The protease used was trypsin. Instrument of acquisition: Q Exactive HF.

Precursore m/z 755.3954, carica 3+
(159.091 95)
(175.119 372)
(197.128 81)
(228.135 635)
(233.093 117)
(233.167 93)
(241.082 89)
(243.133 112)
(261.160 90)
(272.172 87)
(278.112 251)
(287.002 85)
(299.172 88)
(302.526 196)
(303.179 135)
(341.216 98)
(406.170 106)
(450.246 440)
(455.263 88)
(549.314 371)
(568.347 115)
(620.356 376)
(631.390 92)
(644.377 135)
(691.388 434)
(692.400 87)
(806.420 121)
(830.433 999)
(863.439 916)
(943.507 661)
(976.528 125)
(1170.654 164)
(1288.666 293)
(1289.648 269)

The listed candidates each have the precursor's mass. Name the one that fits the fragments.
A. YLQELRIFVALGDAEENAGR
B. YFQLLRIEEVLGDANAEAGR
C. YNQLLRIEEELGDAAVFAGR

Answer: C (YNQLLRIEEELGDAAVFAGR). Matched b and y ions: 2 for A, 2 for B and 12 for C.

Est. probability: 0.99
Peaks accounted for: 175.119 -> y1, 243.133 -> int(IE), 278.112 -> b2, 303.179 -> y3, 406.170 -> b3, 450.246 -> y4, 549.314 -> y5, 620.356 -> y6, 691.388 -> y7, 806.420 -> y8, 863.439 -> y9, 976.528 -> y10, 1288.666 -> b10
Probably mixed in: LNLNLLGEAVLGER, charge 2, m/z 755.93; its peaks: 228.135 -> b2, 341.216 -> b3, 455.263 -> b4, 568.347 -> b5, 644.377 -> y6, 830.433 -> y8, 1170.654 -> y11